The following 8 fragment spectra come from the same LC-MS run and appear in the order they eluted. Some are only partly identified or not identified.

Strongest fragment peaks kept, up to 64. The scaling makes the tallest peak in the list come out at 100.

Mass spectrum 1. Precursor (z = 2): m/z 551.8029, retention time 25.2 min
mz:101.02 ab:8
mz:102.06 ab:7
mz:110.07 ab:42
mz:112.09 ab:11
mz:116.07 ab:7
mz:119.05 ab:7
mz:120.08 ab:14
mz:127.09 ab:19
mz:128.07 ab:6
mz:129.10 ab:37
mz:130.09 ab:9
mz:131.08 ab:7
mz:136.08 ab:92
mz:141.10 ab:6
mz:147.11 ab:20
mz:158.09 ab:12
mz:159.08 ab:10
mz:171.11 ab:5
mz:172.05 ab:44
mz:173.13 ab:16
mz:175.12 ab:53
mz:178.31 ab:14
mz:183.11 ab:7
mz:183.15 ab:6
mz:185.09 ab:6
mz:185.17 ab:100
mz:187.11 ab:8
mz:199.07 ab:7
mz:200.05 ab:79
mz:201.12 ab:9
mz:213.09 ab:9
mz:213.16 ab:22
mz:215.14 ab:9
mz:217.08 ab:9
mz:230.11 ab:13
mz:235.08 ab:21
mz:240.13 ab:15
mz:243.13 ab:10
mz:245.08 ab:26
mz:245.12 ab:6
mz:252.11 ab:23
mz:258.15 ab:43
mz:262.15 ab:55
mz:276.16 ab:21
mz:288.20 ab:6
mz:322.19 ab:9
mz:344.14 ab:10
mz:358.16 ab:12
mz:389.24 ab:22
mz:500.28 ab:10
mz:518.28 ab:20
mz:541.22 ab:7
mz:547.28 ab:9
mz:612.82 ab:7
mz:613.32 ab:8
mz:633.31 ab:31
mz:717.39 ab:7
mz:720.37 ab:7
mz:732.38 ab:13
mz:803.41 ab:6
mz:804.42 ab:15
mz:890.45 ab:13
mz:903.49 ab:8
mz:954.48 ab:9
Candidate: LVSAVN[Deamidated]EIEK 0.99
Modifications: deamidation on N6 | Monoisotopic mass: 1101.5918 Da | Share of listed intensity explained: 34%
Annotation:
* 102.06 = imm. E
* 129.10 = y1-18
* 130.09 = y1-17
* 147.11 = y1
* 185.17 = a2
* 213.16 = b2
* 258.15 = y2-18
* 276.16 = y2
* 344.14 = int. VN[Deamidated]E
* 358.16 = int. N[Deamidated]EI
* 389.24 = y3
* 500.28 = y4-18
* 518.28 = y4
* 633.31 = y5
* 732.38 = y6
* 803.41 = y7
* 890.45 = y8

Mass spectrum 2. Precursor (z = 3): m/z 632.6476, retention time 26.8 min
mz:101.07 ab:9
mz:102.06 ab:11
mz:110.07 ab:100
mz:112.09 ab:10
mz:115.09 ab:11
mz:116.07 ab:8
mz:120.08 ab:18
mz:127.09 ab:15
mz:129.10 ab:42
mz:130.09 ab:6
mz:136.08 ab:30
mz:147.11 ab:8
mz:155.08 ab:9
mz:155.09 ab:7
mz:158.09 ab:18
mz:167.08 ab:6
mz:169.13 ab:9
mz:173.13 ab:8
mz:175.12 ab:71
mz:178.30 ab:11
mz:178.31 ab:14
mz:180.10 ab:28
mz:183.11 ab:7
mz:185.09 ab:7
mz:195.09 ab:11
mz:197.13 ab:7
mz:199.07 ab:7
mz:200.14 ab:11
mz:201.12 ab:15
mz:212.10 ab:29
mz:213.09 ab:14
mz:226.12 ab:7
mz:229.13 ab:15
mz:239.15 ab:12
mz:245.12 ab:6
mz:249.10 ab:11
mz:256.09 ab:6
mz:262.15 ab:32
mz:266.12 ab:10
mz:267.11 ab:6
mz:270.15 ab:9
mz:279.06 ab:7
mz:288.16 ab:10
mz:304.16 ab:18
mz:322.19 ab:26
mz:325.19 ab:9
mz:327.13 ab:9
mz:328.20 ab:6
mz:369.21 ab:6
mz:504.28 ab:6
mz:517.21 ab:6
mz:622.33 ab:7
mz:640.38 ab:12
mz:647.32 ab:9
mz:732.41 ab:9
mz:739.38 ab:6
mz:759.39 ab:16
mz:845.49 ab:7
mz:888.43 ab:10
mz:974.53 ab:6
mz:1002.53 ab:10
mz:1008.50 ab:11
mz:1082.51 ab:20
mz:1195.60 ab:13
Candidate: IM[Oxidation]DPNIIGHEHYNVAR as its M+1 isotope 0.70; else IMDP[Oxidation]NIIGHEHYNVAR as its M+1 isotope 0.20
Localization is not certain.
Annotation for the leading candidate:
* 102.06 = imm. E
* 110.07 = imm. H
* 112.09 = imm. R-17
* 136.08 = imm. Y
* 158.09 = y1-17
* 175.12 = y1
* 197.13 = b2-64
* 229.13 = y2-17
* 325.19 = int. PNI
* 327.13 = int. DPN
* 328.20 = y3-17
* 622.33 = y5
* 759.39 = y6
* 888.43 = y7
* 1082.51 = y9
* 1195.60 = y10

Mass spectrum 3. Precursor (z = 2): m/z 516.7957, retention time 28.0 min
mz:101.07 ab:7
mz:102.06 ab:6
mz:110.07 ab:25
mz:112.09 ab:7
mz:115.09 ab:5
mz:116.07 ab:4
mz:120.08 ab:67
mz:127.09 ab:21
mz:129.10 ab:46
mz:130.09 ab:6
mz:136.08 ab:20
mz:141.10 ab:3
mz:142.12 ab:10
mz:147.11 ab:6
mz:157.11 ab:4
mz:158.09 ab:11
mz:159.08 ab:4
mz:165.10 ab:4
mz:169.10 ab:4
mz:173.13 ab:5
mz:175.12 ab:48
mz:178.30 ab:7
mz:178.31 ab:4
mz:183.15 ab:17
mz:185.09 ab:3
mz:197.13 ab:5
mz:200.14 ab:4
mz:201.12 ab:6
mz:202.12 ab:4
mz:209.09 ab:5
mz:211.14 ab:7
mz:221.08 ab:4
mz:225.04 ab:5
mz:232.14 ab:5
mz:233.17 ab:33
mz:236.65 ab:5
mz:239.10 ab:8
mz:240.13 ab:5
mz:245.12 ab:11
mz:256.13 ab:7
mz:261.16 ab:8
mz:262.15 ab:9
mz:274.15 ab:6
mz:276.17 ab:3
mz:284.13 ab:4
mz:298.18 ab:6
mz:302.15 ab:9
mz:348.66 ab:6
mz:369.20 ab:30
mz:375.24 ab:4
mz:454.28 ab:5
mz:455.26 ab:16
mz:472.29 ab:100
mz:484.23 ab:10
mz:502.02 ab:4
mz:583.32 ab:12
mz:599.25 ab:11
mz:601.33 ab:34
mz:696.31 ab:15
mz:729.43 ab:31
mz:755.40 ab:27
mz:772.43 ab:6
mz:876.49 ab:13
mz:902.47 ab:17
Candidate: IFK[Carbamyl]EPISR 0.70; else [Carbamyl]-IFKEPISR 0.20
Localization is not certain.
Annotation for the leading candidate:
* 102.06 = imm. E
* 112.09 = imm. R-17
* 120.08 = imm. F
* 157.11 = y1-18
* 158.09 = y1-17
* 173.13 = int. IS-28
* 175.12 = y1
* 183.15 = int. PI-28
* 201.12 = int. IS
* 211.14 = int. PI
* 233.17 = a2
* 236.65 = y4^2+
* 245.12 = y2-17
* 261.16 = b2
* 262.15 = y2
* 298.18 = int. PIS
* 375.24 = y3
* 454.28 = y4-18
* 455.26 = y4-17
* 472.29 = y4
* 583.32 = y5-18
* 601.33 = y5
* 755.40 = y6-17
* 772.43 = y6
* 902.47 = y7-17

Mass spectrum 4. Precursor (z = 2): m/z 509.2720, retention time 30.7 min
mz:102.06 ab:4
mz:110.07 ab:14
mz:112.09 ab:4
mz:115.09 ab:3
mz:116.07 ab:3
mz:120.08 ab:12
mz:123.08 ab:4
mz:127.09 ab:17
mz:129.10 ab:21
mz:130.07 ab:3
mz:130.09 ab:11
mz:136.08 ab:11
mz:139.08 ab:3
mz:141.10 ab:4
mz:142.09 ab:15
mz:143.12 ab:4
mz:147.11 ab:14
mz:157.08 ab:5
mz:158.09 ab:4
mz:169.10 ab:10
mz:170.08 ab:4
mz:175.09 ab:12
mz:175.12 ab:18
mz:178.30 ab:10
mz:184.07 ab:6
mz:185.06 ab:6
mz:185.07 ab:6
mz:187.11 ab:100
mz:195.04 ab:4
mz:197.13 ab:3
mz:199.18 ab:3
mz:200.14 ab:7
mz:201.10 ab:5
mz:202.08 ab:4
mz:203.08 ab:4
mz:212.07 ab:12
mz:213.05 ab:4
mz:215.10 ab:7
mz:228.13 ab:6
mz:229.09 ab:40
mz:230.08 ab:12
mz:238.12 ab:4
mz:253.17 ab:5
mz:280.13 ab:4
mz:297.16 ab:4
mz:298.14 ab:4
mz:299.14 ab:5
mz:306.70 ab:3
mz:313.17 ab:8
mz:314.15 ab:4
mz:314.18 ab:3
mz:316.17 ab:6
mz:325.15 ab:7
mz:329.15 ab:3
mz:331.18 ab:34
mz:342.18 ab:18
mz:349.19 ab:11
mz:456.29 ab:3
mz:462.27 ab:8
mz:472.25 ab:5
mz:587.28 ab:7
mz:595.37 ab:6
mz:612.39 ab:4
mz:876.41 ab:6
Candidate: DVNNILW[Oxidation]K 0.60
Annotation:
* 129.10 = y1-18
* 130.09 = y1-17
* 147.11 = y1
* 187.11 = a2
* 215.10 = b2
* 329.15 = b3
* 331.18 = y2-18
* 342.18 = int. NNI
* 349.19 = y2
* 462.27 = y3

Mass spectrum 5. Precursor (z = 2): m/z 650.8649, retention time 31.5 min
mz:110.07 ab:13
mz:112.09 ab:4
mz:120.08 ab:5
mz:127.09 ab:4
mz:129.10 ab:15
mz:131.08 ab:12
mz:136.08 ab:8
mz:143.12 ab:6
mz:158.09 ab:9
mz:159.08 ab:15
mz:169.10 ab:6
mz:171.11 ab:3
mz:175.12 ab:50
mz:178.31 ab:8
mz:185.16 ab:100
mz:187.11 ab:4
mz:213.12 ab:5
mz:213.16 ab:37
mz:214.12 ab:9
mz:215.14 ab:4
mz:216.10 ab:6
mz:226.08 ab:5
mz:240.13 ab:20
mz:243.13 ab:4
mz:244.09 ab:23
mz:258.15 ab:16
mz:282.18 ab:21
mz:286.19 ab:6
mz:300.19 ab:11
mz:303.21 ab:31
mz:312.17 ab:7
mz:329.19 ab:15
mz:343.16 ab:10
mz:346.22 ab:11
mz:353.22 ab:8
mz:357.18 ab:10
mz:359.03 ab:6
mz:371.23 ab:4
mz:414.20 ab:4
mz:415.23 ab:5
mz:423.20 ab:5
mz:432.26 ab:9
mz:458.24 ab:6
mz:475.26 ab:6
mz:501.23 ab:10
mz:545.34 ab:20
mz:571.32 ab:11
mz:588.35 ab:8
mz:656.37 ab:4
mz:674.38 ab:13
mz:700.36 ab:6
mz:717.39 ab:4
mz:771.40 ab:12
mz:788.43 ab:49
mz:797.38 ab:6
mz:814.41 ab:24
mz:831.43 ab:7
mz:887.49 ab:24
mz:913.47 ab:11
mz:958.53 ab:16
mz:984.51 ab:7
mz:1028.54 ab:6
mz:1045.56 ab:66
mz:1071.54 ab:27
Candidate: [Carbamyl]-LVSAVNEIEKR 0.35; else LVSAVNEIEK[Carbamyl]R 0.10
Localization is not certain.
Annotation for the leading candidate:
* 112.09 = imm. R-17
* 129.10 = a1
* 158.09 = y1-17
* 175.12 = y1
* 240.13 = int. VSA-18
* 258.15 = int. VSA
* 286.19 = y2-17
* 303.21 = y2
* 343.16 = int. VNE
* 353.22 = int. IEK-18
* 357.18 = int. NEI
* 371.23 = int. IEK
* 414.20 = int. AVNE
* 415.23 = y3-17
* 432.26 = y3
* 545.34 = y4
* 656.37 = y5-18
* 674.38 = y5
* 771.40 = y6-17
* 788.43 = y6
* 887.49 = y7
* 958.53 = y8
* 1028.54 = y9-17
* 1045.56 = y9

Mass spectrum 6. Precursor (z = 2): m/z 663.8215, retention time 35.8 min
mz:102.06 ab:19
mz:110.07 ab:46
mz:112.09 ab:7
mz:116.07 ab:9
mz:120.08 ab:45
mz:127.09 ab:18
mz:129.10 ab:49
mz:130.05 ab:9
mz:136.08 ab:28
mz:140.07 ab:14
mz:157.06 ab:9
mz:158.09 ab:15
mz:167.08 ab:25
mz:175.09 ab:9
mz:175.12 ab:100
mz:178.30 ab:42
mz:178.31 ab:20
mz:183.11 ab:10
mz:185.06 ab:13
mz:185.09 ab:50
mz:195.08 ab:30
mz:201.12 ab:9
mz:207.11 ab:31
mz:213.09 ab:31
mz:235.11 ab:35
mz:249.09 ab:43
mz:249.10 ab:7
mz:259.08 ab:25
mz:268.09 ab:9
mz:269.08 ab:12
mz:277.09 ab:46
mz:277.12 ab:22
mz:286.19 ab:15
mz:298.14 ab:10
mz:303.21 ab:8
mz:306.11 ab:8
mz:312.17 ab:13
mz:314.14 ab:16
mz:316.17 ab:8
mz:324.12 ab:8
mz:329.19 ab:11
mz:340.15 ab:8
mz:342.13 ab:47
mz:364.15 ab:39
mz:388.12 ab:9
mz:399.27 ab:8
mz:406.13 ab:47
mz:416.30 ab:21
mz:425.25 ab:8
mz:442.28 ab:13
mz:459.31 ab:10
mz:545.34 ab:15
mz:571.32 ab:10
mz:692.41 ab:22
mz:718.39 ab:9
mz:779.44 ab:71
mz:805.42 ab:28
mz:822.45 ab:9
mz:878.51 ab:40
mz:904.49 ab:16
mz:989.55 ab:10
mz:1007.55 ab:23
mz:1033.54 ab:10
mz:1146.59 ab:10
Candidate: unassigned

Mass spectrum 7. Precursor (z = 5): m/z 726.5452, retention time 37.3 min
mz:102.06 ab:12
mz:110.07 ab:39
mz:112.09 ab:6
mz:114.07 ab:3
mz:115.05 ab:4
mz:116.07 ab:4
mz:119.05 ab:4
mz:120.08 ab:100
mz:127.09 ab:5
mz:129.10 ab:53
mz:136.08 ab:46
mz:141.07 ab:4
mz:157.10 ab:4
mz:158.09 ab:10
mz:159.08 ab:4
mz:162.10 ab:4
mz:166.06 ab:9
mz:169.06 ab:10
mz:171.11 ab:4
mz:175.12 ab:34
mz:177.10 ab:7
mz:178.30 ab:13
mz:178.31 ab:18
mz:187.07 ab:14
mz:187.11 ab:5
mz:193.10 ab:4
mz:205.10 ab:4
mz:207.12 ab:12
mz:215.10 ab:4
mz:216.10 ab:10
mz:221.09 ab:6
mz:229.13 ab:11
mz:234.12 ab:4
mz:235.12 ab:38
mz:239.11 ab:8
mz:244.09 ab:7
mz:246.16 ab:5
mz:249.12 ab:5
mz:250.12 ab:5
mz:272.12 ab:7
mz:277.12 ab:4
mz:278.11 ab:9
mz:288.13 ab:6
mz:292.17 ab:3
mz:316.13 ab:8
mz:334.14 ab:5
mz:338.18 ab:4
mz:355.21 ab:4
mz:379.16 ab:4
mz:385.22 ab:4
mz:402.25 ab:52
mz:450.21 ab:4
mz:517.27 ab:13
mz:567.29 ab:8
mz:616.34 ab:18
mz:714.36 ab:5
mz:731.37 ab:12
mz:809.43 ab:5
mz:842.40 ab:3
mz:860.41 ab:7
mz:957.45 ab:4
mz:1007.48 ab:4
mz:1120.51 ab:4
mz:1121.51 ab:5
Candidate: EGFAPHTNYKYGGEFPTRPDNKNFEDVDGVAR as its M+1 isotope 0.90
Modifications: none | Monoisotopic mass: 3626.6815 Da | Share of listed intensity explained: 86%
Annotation:
* 102.06 = a1
* 110.07 = imm. H
* 112.09 = imm. R-17
* 115.05 = int. GG
* 120.08 = imm. F
* 129.10 = int. GV-28
* 136.08 = imm. Y
* 157.10 = int. GV
* 158.09 = y1-17
* 159.08 = a2
* 169.06 = b2-18
* 171.11 = int. VA
* 175.12 = y1
* 177.10 = int. GF-28
* 187.07 = b2
* 187.11 = int. DV-28
* 193.10 = int. YG-28
* 205.10 = int. GF
* 207.12 = int. PH-28
* 215.10 = int. DV
* 216.10 = int. TN
* 221.09 = int. YG
* 229.13 = y2-17
* 235.12 = int. PH
* 239.11 = int. HT
* 244.09 = int. GGE
* 246.16 = y2
* 249.12 = int. EF-28
* 250.12 = int. NY-28
* 272.12 = int. VDG
* 277.12 = int. EF
* 278.11 = int. NY
* 292.17 = int. YK
* 316.13 = b3-18
* 334.14 = b3
* 355.21 = int. PTR
* 379.16 = int. TNY
* 385.22 = y4-17
* 402.25 = y4
* 450.21 = int. PHTN
* 517.27 = y5
* 567.29 = int. PTRPD
* 616.34 = y6
* 731.37 = y7
* 842.40 = y8-18
* 860.41 = y8
* 1007.48 = y9

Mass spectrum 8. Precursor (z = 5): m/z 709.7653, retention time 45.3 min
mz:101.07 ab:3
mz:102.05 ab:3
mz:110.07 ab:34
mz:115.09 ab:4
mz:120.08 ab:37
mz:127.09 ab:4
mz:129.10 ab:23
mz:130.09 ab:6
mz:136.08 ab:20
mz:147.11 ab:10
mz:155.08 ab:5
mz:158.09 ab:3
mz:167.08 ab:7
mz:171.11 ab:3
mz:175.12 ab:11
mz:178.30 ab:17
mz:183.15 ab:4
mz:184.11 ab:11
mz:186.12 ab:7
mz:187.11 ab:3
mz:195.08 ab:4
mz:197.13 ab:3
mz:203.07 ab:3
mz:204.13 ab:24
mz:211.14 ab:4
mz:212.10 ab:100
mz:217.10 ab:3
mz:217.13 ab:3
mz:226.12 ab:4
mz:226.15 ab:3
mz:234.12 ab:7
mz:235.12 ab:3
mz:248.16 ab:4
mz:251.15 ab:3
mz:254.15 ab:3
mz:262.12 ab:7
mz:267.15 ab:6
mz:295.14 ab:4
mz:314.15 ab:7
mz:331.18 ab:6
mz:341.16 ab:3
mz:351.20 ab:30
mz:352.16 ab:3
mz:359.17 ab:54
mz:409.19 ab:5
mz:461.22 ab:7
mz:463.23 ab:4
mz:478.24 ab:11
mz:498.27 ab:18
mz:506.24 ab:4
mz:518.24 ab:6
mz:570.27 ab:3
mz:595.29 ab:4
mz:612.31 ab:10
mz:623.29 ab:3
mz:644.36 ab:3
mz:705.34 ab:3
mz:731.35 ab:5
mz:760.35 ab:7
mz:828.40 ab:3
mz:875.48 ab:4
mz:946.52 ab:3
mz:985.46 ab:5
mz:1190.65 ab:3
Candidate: GSGGGGHIHPQPGVGGGVVGGGSFFPPPVGHGGEPLVTK as its M+1 isotope 0.60
Annotation:
* 101.07 = imm. Q
* 102.05 = imm. E
* 110.07 = imm. H
* 120.08 = imm. F
* 129.10 = y1-18
* 130.09 = y1-17
* 147.11 = y1
* 248.16 = y2
* 570.27 = b13^2+
* 623.29 = b8
* 644.36 = y13^2+
* 705.34 = b17^2+
* 760.35 = b9
* 985.46 = b11
* 1190.65 = y12

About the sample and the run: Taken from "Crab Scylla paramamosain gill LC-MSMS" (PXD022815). Sampled organism(s): Scylla paramamosain. Gill proteins extracted with 8 M urea and sonication, cleaned up, separated by SDS-PAGE in five fractions, in-gel trypsin digestion, fractions pooled; C18 nanoLC with 194 min gradient on Orbitrap Fusion Lumos, DDA HCD; MaxQuant LFQ. Digest: trypsin. The peptide ions were fragmented by HCD; the mass spectrometer was Orbitrap Fusion Lumos.